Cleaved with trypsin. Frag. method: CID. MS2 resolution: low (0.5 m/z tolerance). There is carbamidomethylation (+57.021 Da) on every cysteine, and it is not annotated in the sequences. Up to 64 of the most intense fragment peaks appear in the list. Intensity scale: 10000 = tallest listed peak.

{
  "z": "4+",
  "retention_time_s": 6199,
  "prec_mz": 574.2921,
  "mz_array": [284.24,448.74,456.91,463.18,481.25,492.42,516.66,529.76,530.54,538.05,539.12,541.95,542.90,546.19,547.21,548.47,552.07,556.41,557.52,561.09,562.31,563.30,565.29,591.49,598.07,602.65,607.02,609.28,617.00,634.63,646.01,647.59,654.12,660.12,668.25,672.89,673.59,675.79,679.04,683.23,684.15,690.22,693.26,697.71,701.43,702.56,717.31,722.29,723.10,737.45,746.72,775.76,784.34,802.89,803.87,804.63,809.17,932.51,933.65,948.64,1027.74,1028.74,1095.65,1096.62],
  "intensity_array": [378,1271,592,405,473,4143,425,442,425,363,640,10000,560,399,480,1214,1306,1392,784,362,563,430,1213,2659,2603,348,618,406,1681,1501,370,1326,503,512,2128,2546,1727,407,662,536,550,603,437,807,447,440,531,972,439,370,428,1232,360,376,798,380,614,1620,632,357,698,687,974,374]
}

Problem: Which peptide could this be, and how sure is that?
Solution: EYTGKELEYVVAQHPFLDR (high, 99%)

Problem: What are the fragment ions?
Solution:
| m/z | ion |
|---|---|
| 784.34 | y6 |
| 541.95 | y9^2+ +VAQ |
| 591.49 | y10^2+ +V |
| 672.89 | y11^2+ +Y |
| 737.45 | y12^2+ +E |
| 634.63 | y16^3+ |
| 668.25 | y17^3+ +T |
| 607.02 | b10^2+ |
| 932.51 | b8-H2O |
| 548.47 | b9-H2O^2+ |
| 598.07 | b10-H2O^2+ |
| 492.42 | y8^2+ or y12^3+ |
| 647.59 | b11-H2O^2+ or y5 |
| 933.65 | b8-H2O isotope |

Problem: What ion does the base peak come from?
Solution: m/z: 541.95 | Ion: y9^2+ | Description: the last 9 residues (VAQHPFLDR), charge 2+

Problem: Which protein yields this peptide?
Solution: Isoleucine--tRNA ligase (ileS, A6QG93), residues 287 to 305.

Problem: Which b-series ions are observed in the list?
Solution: b10.

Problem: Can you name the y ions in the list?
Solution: y6, y9, y10, y11, y12, y16 and y17.